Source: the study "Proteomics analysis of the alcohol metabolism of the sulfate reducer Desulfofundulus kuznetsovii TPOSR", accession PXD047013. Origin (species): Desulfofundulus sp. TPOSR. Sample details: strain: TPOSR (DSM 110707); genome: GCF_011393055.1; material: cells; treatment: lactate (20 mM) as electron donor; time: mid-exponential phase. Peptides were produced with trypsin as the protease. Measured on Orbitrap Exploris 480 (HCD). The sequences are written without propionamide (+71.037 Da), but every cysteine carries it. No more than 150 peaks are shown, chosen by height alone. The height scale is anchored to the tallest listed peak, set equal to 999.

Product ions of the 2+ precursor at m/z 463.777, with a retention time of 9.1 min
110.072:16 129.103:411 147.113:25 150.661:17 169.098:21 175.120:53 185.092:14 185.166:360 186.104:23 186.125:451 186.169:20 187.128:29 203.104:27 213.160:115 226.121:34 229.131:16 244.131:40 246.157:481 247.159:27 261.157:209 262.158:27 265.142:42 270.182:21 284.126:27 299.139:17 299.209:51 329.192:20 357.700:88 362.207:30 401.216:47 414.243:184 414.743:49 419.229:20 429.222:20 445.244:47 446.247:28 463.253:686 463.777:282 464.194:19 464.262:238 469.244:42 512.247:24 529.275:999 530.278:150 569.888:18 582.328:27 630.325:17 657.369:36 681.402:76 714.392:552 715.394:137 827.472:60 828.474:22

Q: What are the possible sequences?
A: VLGKPADAR
Reliability: firm, 99%

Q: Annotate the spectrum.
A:
169.098  internal PA
175.120  y1
185.166  a2
186.125  internal GK
186.169  a2 iso1
187.128  internal GK iso1
213.160  b2
229.131  y2-17
246.157  y2
247.159  y2 iso1
265.142  y5^2
270.182  b3
284.126  internal PAD
299.209  internal LGK
329.192  y6^2
357.700  y7^2
414.243  y8^2
414.743  y8^2 iso1
463.777  precursor^2
512.247  y5-17
529.275  y5
530.278  y5 iso1
657.369  y6
681.402  b7
714.392  y7
715.394  y7 iso1
827.472  y8
828.474  y8 iso1

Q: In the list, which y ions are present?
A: y1, y2, y5, y6, y7 and y8.

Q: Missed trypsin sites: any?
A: Zero missed sites.

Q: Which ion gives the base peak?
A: For m/z 529.275, the assignment is y5: the last 5 residues (PADAR), charge 1+.